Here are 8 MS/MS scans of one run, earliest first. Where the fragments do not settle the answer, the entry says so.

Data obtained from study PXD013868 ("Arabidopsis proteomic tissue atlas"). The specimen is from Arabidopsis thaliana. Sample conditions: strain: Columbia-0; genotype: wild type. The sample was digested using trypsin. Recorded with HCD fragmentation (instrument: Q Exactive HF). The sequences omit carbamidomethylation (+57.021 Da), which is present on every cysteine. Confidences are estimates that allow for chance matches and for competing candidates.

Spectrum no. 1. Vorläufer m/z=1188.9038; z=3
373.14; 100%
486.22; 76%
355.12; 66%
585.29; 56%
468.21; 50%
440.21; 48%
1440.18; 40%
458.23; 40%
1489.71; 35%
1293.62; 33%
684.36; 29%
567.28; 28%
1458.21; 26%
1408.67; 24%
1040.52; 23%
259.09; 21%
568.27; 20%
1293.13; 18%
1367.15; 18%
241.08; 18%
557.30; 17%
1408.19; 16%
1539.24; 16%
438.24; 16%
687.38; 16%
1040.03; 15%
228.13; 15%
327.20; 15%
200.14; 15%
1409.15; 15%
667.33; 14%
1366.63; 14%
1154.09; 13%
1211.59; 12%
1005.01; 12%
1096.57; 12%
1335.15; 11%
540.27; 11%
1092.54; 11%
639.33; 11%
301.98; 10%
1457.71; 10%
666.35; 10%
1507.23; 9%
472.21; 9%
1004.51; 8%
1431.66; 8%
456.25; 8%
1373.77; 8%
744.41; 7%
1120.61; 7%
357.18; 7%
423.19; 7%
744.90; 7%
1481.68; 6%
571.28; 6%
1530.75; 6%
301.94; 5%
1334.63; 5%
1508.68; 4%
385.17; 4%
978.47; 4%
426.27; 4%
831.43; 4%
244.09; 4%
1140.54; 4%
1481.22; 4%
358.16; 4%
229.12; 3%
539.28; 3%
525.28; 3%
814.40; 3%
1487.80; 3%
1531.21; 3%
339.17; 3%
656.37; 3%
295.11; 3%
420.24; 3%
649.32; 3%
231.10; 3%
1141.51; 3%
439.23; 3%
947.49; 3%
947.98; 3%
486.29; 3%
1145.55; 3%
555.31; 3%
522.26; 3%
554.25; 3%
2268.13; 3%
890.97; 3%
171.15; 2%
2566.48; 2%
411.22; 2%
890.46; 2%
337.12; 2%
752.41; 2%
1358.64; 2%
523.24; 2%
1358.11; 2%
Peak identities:
mz,ion
438.24,y4
525.28,y5 +S
639.33,y6 +N
752.41,y7 +I
1120.61,y11
1373.77,y13 +PR
687.38,y13(2+)
1487.80,y14 +N
744.41,y14(2+)
890.46,y16(2+) +YE
947.49,y17(2+) +N
1004.51,y18(2+) +N
1040.03,y19(2+) +A
1096.57,y20(2+) +I
1154.09,y21(2+) +D
1211.59,y22(2+) +D
1293.13,y23(2+) +Y
1366.63,y24(2+) +M(+15.99)
1440.18,y25(2+) +F
1489.71,y26(2+) +V
1539.24,y27(2+) +V
259.09,b2 +EE
373.14,b3 +N
486.22,b4 +I
585.29,b5 +V
684.36,b6 +V
831.43,b7 +F
978.47,b8 +M(+15.99)
1141.51,b9 +Y
420.24,y4-H2O
1145.55,y21-NH3(2+)
1358.11,y24-NH3(2+)
1431.66,y25-NH3(2+)
1457.71,y26-CH4SO(2+)
1530.75,y27-NH3(2+)
241.08,b2-H2O
355.12,b3-H2O
468.21,b4-H2O
567.28,b5-H2O
568.27,b5-NH3
666.35,b6-H2O
667.33,b6-NH3
814.40,b7-NH3
231.10,a2
458.23,a4
557.30,a5
656.37,a6
200.14,internal NI-CO
228.13,internal NI
229.12,internal DI
244.09,internal EN
295.11,internal FM(+15.99)
327.20,internal NIV
339.17,internal ENI-H2O
357.18,internal ENI
426.27,internal NIVV
456.25,internal ENIV
1005.01,y18(2+)+i
1293.62,y23(2+)+i
1458.21,y26-CH4SO(2+)+i
Peptide candidates:
1. EENIVVFM(+15.99)YDDIANNYENPRPGTIINSPHGK as its M+2 isotope | high, 99%
Share of listed intensity explained: 77%
Backbone bonds with an ion: 21 of 30
Neutral mass: 3563.690 Da (M+2 peak)
Order not fixed by the main ion series: Y16-E17, P19-R20, P21-I24, P28-K31

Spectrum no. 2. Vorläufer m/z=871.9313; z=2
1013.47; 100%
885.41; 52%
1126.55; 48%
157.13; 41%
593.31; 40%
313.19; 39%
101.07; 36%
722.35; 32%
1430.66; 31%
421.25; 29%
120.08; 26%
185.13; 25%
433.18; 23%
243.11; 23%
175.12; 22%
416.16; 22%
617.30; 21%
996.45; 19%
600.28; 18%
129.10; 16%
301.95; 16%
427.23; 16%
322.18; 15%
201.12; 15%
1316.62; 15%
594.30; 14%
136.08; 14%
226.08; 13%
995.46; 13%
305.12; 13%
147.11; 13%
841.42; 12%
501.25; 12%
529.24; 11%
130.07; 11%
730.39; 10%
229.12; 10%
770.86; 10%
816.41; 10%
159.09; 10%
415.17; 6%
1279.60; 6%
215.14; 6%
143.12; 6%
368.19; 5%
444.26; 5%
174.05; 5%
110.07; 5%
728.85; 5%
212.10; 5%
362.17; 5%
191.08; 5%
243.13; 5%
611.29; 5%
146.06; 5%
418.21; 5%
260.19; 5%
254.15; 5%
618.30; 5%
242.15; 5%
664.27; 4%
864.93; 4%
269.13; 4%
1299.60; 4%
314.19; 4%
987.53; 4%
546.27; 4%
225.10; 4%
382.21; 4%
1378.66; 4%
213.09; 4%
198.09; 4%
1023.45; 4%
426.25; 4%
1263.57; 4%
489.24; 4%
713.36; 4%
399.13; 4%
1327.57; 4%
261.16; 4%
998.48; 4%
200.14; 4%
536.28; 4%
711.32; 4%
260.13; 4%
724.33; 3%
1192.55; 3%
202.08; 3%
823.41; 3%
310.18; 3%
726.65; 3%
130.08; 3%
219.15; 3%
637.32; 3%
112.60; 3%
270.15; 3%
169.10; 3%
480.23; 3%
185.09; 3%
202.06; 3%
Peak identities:
mz,ion
175.12,y1 +R
322.18,y2 +F
421.25,y3 +V
536.28,y4 +D
593.31,y5 +G
722.35,y6 +E
885.41,y7 +Y
1013.47,y8 +Q
1126.55,y9 +I
1316.62,y10 +W(+3.99)
1430.66,y11 +N
185.13,b2 +AI
313.19,b3 +Q
427.23,b4 +N
617.30,b5 +W(+3.99)
730.39,b6 +I
995.46,y8-H2O
996.45,y8-NH3
1299.60,y10-NH3
770.86,y12-H2O(2+)
600.28,b5-NH3
713.36,b6-NH3
841.42,b7-NH3
157.13,a2
242.15,internal IQ
243.11,internal QN
305.12,internal NW(+3.99)
362.17,internal DVF
418.21,internal NW(+3.99)I
433.18,internal QNW(+3.99)
546.27,internal IQNW(+3.99)
101.07,immonium Q
120.08,immonium F
136.08,immonium Y
159.09,immonium W
Peptide candidates:
1. AIQNW(+3.99)IQYEGDVFR | fairly high, 90%
Share of listed intensity explained: 67%
Backbone bonds with an ion: 12 of 13
Organism: Arabidopsis thaliana
Neutral mass: 1741.848 Da
Order not fixed by the main ion series: A1-I2

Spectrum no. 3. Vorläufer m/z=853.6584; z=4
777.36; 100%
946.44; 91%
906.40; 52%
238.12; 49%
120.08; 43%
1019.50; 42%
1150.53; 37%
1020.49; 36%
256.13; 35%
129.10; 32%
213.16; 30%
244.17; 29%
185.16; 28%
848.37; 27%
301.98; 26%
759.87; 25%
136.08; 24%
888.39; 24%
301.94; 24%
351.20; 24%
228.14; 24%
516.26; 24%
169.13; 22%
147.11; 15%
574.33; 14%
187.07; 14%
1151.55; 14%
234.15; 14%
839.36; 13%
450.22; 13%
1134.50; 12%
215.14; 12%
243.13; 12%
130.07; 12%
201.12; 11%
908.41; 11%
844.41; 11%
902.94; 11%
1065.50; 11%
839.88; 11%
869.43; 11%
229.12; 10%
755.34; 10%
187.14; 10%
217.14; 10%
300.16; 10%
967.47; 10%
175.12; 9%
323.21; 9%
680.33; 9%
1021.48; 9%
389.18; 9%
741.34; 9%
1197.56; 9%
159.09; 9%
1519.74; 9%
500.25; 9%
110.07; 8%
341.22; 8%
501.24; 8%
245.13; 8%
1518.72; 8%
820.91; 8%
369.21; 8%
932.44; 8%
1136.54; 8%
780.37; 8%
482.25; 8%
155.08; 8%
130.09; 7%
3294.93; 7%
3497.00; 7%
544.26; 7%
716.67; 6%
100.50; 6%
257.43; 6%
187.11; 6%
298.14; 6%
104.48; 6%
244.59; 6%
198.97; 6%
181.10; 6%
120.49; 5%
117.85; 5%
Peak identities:
mz,ion
147.11,y1 +K
234.15,y2 +S
450.22,y4 +SE
777.36,y7 +PTE
389.18,y7(2+)
906.40,y8 +E
1019.50,y9 +I
1150.53,y10 +M
1518.72,y14
759.87,y14(2+)
201.12,b3(2+) +RLM
516.26,b4 +D
1020.49,b8
755.34,b13(2+)
848.37,b14(2+) +W
946.44,b16(2+) +PV
129.10,y1-H2O
130.09,y1-NH3
888.39,y8-H2O
501.24,y9-H2O(2+)
839.36,b14-H2O(2+)
839.88,b14-NH3(2+)
1065.50,b19-NH3(2+)
155.08,internal GP
187.14,internal TL-CO
215.14,internal TL
217.14,internal LM-CO
238.12,internal GPT-H2O
243.13,internal IE
245.13,internal LM
256.13,internal GPT
351.20,internal PVPG
369.21,internal PGTL
500.25,internal PGTLM
110.07,immonium H
120.08,immonium F
136.08,immonium Y
159.09,immonium W
1519.74,y14+i
Peptide candidates:
1. RLMDYGFHGPTM(+15.99)SWPVPGTLMIEPTESESK as its M+2 isotope | fairly high, 85%
Share of listed intensity explained: 64%
Backbone bonds with an ion: 13 of 29
Neutral mass: 3410.604 Da (M+2 peak)
Order not fixed by the main ion series: R1-M3, Y5-H8, G9-S13, P15-V16, P17-L20, P24-E26, S27-E28

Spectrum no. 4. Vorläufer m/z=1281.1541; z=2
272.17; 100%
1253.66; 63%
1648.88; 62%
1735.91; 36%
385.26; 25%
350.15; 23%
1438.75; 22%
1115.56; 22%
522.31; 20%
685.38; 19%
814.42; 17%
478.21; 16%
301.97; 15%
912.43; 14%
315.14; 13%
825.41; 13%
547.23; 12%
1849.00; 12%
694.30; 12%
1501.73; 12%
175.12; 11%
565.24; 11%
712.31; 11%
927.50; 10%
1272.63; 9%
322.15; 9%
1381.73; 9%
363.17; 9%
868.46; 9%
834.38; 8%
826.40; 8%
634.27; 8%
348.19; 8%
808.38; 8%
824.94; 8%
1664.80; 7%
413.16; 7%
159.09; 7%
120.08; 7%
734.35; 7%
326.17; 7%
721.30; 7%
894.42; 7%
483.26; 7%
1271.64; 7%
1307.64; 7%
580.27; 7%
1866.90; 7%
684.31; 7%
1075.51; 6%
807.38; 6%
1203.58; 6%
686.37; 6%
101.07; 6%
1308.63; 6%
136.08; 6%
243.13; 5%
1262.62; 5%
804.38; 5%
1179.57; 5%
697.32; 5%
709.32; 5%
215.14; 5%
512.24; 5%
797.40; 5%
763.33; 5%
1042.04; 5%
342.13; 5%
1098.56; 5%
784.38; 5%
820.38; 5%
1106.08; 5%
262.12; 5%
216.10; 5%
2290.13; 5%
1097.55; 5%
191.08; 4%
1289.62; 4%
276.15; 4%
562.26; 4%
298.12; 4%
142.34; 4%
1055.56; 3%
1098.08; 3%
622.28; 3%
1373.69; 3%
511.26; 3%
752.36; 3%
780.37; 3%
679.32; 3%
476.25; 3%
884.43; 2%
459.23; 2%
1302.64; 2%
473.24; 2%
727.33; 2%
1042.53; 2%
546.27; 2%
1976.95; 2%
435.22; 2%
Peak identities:
mz,ion
175.12,y1 +R
272.17,y2 +P
385.26,y3 +I
522.31,y4 +H
685.38,y5 +Y
814.42,y6 +E
927.50,y7 +I
1055.56,y8 +Q
1253.66,y10 +PT
1381.73,y11 +Q
1438.75,y12 +G
1648.88,y14 +PL
824.94,y14(2+)
1735.91,y15 +S
868.46,y15(2+)
1849.00,y16 +L
1042.04,y18(2+) +SF
1106.08,y19(2+) +Q
350.15,b2 +YW
478.21,b3 +Q
565.24,b4 +S
712.31,b5 +F
912.43,b7 +LS
1307.64,b11
797.40,y6-NH3
547.23,b4-H2O
694.30,b5-H2O
807.38,b6-H2O
894.42,b7-H2O
322.15,a2
684.31,a5
884.43,a7
1271.64,p-H2O(2+)
215.14,internal IE-CO
216.10,internal QS
243.13,internal IE
315.14,internal WQ
348.19,internal SFL
363.17,internal QSF
435.22,internal SFLS
476.25,internal QSFL
101.07,immonium Q
120.08,immonium F
136.08,immonium Y
159.09,immonium W
808.38,b6-H2O+i
Peptide candidates:
1. YWQSFLSPLGQPTQIEYHIPR as its M+1 isotope | high, 99%
Share of listed intensity explained: 68%
Backbone bonds with an ion: 17 of 20
Neutral mass: 2560.294 Da (M+1 peak)
Order not fixed by the main ion series: Y1-W2, P8-L9, P12-T13

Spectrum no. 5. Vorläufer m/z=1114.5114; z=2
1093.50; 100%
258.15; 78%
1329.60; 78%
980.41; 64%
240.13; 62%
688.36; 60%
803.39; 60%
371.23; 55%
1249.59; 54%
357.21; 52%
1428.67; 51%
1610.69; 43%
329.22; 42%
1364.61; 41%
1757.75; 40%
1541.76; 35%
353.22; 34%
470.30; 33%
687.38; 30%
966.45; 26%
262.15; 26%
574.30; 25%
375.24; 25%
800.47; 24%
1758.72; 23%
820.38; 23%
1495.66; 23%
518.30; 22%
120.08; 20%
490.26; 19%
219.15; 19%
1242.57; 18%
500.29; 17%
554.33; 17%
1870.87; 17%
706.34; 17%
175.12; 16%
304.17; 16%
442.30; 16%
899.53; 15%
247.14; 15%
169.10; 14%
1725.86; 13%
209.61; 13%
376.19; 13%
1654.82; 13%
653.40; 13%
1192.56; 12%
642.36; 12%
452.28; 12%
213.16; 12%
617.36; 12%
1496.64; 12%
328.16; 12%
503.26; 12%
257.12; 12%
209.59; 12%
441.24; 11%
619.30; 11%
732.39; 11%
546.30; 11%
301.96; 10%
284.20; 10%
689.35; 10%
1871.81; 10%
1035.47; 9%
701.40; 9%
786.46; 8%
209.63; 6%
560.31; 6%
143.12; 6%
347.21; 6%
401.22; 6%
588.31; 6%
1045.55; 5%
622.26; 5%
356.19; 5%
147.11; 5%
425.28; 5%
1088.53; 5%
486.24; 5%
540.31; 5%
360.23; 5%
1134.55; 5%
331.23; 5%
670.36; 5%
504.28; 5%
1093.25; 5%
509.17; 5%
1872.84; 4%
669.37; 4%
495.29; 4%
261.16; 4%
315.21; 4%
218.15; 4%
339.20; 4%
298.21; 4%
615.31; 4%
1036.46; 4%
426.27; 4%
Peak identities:
mz,ion
175.12,y1 +R
262.15,y2 +S
490.26,y4 +DL
619.30,y5 +E
706.34,y6 +S
820.38,y7 +N
980.41,y8 +C
1093.50,y9 +L
1192.56,y10 +V
1249.59,y11 +G
1364.61,y12 +D
1495.66,y13 +M
1610.69,y14 +D
1757.75,y15 +F
258.15,b3 +VSA
357.21,b4 +V
470.30,b5 +L
617.36,b6 +F
732.39,b7 +D
1035.47,b10 +MDG
1134.55,b11 +V
169.10,b2-H2O
240.13,b3-H2O
339.20,b4-H2O
452.28,b5-H2O
329.22,a4
442.30,a5
213.16,internal VL
261.16,internal LF
284.20,internal AVL
360.23,internal VLF
371.23,internal SAVL
376.19,internal LFD
509.17,internal FDMD
120.08,immonium F
Peptide candidates:
1. VSAVLFDMDGVLCNSEDLSR as its M+1 isotope | fairly high, 90%
Share of listed intensity explained: 50%
Backbone bonds with an ion: 16 of 19
Neutral mass: 2227.008 Da (M+1 peak)
Order not fixed by the main ion series: V1-A3, D17-L18

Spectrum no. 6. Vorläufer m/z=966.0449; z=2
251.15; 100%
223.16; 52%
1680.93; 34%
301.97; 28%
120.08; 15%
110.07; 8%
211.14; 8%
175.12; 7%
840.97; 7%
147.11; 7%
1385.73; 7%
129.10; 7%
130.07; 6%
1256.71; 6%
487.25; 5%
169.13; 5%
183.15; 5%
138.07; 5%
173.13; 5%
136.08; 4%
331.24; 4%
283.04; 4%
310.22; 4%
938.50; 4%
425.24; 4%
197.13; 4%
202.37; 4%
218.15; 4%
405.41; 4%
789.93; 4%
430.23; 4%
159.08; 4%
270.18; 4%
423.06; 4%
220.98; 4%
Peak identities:
mz,ion
147.11,y1 +K
218.15,y2 +A
331.24,y3 +I
1256.71,y12
1385.73,y13 +E
1680.93,y16 +PVV
840.97,y16(2+)
251.15,b2 +HL
129.10,y1-H2O
223.16,a2
169.13,internal PV-CO
183.15,internal LP-CO
197.13,internal PV
211.14,internal LP
425.24,internal PVVE
110.07,immonium H
Peptide candidates:
1. HLPVVEN(+0.98)GEVIALLDIAK | low, 60%
Neutral mass: 1930.075 Da

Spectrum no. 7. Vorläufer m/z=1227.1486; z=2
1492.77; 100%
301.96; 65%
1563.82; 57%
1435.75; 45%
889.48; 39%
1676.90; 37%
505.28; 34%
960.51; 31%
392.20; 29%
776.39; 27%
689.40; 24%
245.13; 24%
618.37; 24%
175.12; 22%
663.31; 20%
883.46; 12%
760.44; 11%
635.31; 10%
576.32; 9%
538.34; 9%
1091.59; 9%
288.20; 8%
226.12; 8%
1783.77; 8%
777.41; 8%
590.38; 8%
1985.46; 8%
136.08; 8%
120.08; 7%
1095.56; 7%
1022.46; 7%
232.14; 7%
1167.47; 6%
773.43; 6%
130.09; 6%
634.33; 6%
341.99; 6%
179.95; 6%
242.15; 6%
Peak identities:
mz,ion
175.12,y1 +R
288.20,y2 +L
538.34,y4 +HI
883.46,y7 +SEE
1435.75,y12
1492.77,y13 +G
1563.82,y14 +A
1676.90,y15 +L
663.31,b6
776.39,b7 +L
889.48,b8 +L
960.51,b9 +A
635.31,a6
242.15,internal LAG
245.13,internal PF
392.20,internal PFF
505.28,internal PFFL
618.37,internal PFFLL
689.40,internal PFFLLA
120.08,immonium F
Peptide candidates:
1. AAEPFFLLAGPNVIESEEHILR as its M+1 isotope | fairly high, 90%
Share of listed intensity explained: 74%
Backbone bonds with an ion: 9 of 21
Neutral mass: 2452.283 Da (M+1 peak)
Order not fixed by the main ion series: A1-F6, P11-E15, S16-E18, H19-I20

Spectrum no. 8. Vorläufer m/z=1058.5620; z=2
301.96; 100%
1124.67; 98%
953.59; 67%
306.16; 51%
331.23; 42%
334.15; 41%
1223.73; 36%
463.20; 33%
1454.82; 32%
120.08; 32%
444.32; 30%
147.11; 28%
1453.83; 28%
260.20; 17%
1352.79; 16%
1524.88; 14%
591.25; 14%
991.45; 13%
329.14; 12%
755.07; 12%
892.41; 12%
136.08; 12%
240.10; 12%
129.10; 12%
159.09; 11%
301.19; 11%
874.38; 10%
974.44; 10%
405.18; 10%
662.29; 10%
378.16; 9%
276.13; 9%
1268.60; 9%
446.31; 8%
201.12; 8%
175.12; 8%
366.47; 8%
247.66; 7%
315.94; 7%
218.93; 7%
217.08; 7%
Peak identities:
mz,ion
147.11,y1 +K
260.20,y2 +L
331.23,y3 +A
444.32,y4 +L
953.59,y9
1124.67,y11 +GN
1223.73,y12 +V
1352.79,y13 +E
1453.83,y14 +T
1524.88,y15 +A
334.15,b2 +WF
463.20,b3 +E
591.25,b4 +Q
662.29,b5 +A
991.45,b8 +TEV
129.10,y1-H2O
874.38,b7-H2O
974.44,b8-NH3
306.16,a2
329.14,internal EQA
405.18,internal FEQ
120.08,immonium F
159.09,immonium W
1454.82,y14+i
Peptide candidates:
1. WFEQATEVGNPDALLLALK as its M+1 isotope | high, 99%
Share of listed intensity explained: 73%
Backbone bonds with an ion: 12 of 18
Neutral mass: 2115.109 Da (M+1 peak)
Order not fixed by the main ion series: W1-F2, G9-N10, P11-L15